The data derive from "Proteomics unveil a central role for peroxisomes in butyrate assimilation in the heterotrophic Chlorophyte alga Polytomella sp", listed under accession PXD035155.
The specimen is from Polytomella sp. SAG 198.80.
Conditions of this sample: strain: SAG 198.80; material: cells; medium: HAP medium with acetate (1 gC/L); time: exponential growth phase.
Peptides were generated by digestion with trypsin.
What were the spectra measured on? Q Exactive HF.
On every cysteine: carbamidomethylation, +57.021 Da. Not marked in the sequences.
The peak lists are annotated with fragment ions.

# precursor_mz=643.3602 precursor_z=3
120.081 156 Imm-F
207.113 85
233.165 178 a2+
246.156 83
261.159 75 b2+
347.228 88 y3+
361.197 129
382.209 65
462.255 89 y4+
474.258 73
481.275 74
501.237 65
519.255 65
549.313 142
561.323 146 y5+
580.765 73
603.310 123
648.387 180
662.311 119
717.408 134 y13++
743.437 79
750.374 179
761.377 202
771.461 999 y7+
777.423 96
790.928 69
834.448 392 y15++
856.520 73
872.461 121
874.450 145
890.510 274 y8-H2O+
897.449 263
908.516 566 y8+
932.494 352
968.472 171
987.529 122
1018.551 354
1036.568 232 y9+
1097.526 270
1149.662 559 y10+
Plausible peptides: {"IFSFGNLLQHPIVDSLK": "99%"}
Modifications: none | Share of listed intensity explained: 51% | Bond coverage: 9 of 16 | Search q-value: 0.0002 | From protein: PCI domain-containing protein (PPAR00522_LOCUS22308, A0A7S0YXQ5) | Position in protein: 219-235